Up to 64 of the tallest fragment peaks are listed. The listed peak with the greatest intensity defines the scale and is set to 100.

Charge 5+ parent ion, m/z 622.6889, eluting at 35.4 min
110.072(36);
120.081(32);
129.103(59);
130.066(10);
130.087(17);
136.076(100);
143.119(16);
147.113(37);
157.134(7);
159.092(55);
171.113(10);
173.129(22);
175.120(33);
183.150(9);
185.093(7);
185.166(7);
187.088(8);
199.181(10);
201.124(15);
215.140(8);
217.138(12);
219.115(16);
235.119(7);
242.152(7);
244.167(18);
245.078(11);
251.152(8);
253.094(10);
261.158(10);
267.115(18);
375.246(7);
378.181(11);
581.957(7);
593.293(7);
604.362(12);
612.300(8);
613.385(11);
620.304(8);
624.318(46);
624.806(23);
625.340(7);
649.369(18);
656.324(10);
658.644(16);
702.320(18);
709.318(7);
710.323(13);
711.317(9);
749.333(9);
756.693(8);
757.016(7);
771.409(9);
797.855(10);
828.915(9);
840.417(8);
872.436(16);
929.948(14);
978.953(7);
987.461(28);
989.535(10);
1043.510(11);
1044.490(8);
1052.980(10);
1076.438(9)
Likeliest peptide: EDVIQAWYMDDSDEDQRLPHHREPK
Confidence: 90%
Modified residues: none
Chemical formula: C133H197N39O46S
Error: +2.7 ppm
Precursor neutral mass: 3108.408 Da
Stretches of unproven order: E1-D2, V3-A6, W7-Y8, E14-D15, Q16-E23
Explained peaks:
147.113: y(1)
244.167: y(2)
649.369: y(10)^2+
771.409: y(12)^2+
828.915: y(13)^2+
872.436: y(14)^2+
581.957: y(14)^3+
929.948: y(15)^2+
620.304: y(15)^3+
987.461: y(16)^2+
658.644: y(16)^3+
1052.980: y(17)^2+
702.320: y(17)^3+
245.078: b(2)
656.324: b(6)
129.103: y(1)-H2O
130.087: y(1)-NH3
978.953: y(16)-NH3^2+
235.119: int(PH)
242.152: int(IQ)
110.072: Imm-H
136.076: Imm-Y
159.092: Imm-W

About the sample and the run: The protein sample was treated with trypsin for digestion. The experiment used HCD for fragmentation.